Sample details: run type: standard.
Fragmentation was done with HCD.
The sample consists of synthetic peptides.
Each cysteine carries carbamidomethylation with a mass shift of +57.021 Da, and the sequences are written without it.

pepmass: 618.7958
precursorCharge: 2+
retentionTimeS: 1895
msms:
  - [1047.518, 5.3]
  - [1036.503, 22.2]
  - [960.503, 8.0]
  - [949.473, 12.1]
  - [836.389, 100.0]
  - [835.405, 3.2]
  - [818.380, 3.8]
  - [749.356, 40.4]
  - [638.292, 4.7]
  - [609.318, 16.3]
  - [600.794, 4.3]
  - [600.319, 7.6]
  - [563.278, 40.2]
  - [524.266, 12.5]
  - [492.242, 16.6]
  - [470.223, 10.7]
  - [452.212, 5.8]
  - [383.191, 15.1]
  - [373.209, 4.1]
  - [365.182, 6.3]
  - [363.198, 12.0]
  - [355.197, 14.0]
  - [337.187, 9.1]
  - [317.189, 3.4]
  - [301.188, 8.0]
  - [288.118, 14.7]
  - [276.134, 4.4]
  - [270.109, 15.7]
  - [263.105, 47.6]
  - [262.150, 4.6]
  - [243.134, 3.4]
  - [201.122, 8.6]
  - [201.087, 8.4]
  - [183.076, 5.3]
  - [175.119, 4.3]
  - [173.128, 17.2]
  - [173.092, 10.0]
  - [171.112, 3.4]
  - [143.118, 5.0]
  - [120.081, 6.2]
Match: EASISWAETSR (prob. 99%)
Modifications: none | Formula: C52H81N15O20 | Theoretical neutral mass: 1235.5782 Da | Mass error: -1.0 ppm | Order not shown by the fragments: E1-A2
Labelled peaks:
y_7 836.389
y_6 749.356
y_5 563.278
y_9 1036.503
internal SI-CO 173.128
y_4 492.242
b_3-H2O 270.109
b_4-H2O 383.191
b_3 288.118
y_8 949.473
y_3 363.198
b_5-H2O 470.223
a_2 173.092
internal SI 201.122
b_2 201.087
b_2-H2O 183.076
y_2 262.150
y_1 175.119
y_7-H2O 818.380